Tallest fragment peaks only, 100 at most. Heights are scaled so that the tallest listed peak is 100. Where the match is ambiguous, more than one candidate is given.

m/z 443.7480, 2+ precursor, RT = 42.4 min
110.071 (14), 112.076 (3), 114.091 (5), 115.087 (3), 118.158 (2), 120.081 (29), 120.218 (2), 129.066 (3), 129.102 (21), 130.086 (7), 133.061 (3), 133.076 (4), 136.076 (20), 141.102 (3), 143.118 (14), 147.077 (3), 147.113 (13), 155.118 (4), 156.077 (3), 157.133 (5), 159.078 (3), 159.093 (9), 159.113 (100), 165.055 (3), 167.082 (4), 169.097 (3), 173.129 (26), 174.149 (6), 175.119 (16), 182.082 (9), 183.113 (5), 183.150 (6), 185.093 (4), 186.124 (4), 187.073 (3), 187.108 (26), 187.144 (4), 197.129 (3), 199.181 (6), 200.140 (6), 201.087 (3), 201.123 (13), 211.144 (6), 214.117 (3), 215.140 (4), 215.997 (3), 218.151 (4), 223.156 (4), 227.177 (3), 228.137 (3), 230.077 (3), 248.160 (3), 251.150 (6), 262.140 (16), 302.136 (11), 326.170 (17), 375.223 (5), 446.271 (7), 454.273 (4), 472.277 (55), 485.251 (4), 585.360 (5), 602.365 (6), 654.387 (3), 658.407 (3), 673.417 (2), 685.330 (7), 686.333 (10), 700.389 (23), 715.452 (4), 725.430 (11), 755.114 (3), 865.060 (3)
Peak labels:
ion	m/z
y1 +K	147.113
y2 +D	262.140
y3 +L	375.223
y4 +P	472.277
y5 +I	585.360
y6 +D	700.389
b2 +SV	187.108
b3 +D	302.136
y1-H2O	129.102
y1-NH3	130.086
b2-H2O	169.097
a2	159.113
internal IP-CO	183.150
internal IP	211.144
internal DIP	326.170
Interpretation: SVDIPLDK
Estimated probability: 99%
Formula: C39H67N9O14; Matched intensity: 47%; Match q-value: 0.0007; Observed mass: 885.481 Da; Cleavage: one end was not made by the enzyme

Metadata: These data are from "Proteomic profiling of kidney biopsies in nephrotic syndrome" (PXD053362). Organism: Homo sapiens. Recorded for this sample: material: laser-microdissected kidney biopsy tissue (FFPE); clinical group: idiopathic nephrotic syndrome. Proteolysis: trypsin. Which instrument and fragmentation? Orbitrap Exploris 480 and HCD.